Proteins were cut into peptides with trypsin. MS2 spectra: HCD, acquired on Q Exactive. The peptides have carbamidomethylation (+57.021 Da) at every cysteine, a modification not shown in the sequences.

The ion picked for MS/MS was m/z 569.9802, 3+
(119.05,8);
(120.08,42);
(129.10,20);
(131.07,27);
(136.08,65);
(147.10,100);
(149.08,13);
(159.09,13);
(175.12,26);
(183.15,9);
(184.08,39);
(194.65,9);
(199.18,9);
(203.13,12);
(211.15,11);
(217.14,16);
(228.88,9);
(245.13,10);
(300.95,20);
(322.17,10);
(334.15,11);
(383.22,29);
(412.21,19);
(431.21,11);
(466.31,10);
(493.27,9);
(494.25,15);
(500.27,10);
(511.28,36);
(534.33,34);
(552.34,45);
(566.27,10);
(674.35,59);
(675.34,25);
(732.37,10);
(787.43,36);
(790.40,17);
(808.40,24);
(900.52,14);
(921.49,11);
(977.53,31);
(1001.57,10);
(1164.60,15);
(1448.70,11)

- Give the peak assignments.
    120.08 immonium F
  136.08 immonium Y
  159.09 immonium W
  175.12 y1
  183.15 a2
  211.15 b2
  383.22 y3
  431.21 internal-PFW
  493.27 y4-H2O
  494.25 y4-NH3
  511.28 y4
  674.35 y5
  787.43 y6
  790.40 b6-H2O
  808.40 b6
  900.52 y7
  921.49 b7
  1001.57 y8
  1164.60 y9

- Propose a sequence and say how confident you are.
  LPFWYTLLYQAHR
Estimated confidence: 99%

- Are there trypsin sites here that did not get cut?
  No, none.

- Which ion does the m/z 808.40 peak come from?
  At m/z 808.40: b6, corresponding to the first 6 residues (LPFWYT), charge 1+.

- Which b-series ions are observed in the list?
  b2, b6 and b7.

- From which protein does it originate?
  Neutral alpha-glucosidase AB (GANAB, Q14697), residues 708 to 720.